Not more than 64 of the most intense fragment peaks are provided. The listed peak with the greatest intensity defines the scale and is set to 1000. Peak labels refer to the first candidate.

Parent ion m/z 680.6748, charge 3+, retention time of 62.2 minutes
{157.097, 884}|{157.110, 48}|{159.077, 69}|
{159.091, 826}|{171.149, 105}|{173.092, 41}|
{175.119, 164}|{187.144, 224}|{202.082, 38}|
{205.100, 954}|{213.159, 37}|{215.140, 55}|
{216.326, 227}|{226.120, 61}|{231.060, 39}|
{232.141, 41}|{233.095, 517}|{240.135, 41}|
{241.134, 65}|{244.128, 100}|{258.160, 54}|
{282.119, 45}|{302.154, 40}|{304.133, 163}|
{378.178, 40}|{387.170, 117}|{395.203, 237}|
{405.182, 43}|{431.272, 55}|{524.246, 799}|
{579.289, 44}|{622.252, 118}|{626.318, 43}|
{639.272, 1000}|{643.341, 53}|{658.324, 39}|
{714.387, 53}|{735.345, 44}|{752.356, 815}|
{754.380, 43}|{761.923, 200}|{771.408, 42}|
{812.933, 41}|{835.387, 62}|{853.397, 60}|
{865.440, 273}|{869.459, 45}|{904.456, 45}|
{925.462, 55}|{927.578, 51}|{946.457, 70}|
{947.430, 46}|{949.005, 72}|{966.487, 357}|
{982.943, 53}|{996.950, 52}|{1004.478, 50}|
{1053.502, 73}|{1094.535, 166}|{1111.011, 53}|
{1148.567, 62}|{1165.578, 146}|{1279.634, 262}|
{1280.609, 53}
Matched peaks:
mz,ion
157.110,y1-H2O
173.092,internal AT
175.119,y1
187.144,internal TI-CO
205.100,a2
215.140,internal TI
232.141,y2
233.095,b2
244.128,internal DK
304.133,b3
378.178,y3-NH3
387.170,b4-H2O
395.203,y3
405.182,b4
524.246,y4
579.289,b11-H2O++
622.252,y5-NH3
639.272,y5
752.356,y6
865.440,y7
904.456,y16++
946.457,b9
966.487,y8
1094.535,y9
1148.567,y10-NH3
1165.578,y10
1279.634,y11
Proposed peptide: TMATIDKNAQTLLN[Deamidated]EYGR
Posterior probability: 0.99
Mods: deamidation on N14 | Chemical formula: C86H142N24O31S | Precursor error: +1.6 ppm | Backbone bonds with an ion: 14 of 17 | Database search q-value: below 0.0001

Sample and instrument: Species: Streptococcus mutans serotype C. The digest was prepared with trypsin. Mass spectrometer used: Q Exactive HF.